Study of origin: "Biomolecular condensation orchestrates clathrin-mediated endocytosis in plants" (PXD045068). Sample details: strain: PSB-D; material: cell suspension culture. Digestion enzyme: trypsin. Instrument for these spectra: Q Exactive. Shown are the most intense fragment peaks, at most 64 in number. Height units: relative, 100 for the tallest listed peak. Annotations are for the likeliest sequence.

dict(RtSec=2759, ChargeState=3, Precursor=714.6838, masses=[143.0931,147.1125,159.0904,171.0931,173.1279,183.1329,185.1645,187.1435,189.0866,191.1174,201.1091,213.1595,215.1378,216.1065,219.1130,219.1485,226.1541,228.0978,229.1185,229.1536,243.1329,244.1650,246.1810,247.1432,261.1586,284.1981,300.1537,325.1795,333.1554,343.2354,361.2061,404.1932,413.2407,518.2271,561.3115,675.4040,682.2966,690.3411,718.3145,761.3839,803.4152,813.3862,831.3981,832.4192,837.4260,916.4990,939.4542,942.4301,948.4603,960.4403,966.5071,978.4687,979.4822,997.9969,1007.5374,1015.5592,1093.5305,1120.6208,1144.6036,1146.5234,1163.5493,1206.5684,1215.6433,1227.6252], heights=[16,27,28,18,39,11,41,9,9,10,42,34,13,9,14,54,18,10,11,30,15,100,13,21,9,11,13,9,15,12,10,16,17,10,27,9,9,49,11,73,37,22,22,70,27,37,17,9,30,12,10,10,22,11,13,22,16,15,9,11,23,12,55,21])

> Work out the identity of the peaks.
147.1125 [y1]; 244.1650 [y2]; 343.2354 [y3]; 561.3115 [y5]; 690.3411 [y6]; 761.3839 [y7]; 832.4192 [y8]; 979.4822 [y9]; 1093.5305 [y10]; 189.0866 [b2]; 718.3145 [b7]; 831.3981 [b8]; 978.4687 [b9]; 1163.5493 [b11]; 226.1541 [y2-H2O]; 228.0978 [b3-H2O]; 813.3862 [b8-H2O]; 1146.5234 [b11-NH3]; 333.1554 [internal-FAN]; 404.1932 [internal-ANFA]; 159.0904 [imm W]

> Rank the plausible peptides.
{"STGWTQGIFANFAAESMVPK": 0.99}

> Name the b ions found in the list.
b2, b7, b8, b9 and b11.

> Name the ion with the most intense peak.
m/z 244.1650 is identified as y2, representing the last 2 residues (PK), charge 1+.

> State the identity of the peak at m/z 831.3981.
That's b8 at m/z 831.3981, in other words the first 8 residues (STGWTQGI), charge 1+.